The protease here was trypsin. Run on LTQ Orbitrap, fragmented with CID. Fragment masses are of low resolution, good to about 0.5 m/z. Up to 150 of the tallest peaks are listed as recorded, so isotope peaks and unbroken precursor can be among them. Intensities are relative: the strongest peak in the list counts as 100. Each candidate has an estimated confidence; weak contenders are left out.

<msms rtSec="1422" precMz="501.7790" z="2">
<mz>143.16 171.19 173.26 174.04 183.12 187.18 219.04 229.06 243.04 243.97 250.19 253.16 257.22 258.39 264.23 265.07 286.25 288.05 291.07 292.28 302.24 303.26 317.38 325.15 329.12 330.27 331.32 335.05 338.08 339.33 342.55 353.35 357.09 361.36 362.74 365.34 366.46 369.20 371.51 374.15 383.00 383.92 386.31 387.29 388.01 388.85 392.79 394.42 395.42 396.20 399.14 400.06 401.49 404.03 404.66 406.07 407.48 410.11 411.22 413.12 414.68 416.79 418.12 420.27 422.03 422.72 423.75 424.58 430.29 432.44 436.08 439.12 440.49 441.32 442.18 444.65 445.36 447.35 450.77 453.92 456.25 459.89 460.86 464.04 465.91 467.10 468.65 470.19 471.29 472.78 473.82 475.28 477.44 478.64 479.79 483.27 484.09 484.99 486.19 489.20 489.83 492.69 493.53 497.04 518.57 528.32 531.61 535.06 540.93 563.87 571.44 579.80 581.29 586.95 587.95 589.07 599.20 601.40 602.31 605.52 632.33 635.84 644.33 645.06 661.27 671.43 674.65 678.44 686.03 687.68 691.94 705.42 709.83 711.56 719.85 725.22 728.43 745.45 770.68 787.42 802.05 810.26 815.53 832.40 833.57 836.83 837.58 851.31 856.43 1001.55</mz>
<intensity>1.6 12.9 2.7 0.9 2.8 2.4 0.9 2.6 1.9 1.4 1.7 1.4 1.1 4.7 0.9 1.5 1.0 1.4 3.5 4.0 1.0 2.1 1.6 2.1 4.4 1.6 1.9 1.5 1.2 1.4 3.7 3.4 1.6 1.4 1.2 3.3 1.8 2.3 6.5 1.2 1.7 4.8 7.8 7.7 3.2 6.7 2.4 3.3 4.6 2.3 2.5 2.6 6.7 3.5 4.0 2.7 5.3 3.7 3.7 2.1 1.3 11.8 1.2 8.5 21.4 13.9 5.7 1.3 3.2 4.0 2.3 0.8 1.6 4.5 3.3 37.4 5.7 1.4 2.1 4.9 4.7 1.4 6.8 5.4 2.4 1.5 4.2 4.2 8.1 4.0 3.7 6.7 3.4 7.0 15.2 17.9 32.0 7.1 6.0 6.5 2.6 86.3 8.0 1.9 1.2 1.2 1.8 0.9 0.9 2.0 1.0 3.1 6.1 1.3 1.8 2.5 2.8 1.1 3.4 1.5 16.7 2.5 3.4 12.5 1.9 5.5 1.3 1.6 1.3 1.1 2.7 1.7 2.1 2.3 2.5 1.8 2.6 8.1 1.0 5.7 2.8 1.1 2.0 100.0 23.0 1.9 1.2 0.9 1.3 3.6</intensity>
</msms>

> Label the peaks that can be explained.
171.19 (b2+), 416.79 (y7++), 492.69 (precursor-H2O++), 581.29 (b6-H2O+), 632.33 (y5+), 745.45 (y6+), 832.40 (y7+), 833.57 (y7+ isotope)

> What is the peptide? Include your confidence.
AVSIDIEQK
Reliability: 0.99

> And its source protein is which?
Retrotransposon hot spot (RHS) protein, putative (3B10.155, Q584M9), residues 543 to 551 (not unique: other genes encoding it, 2).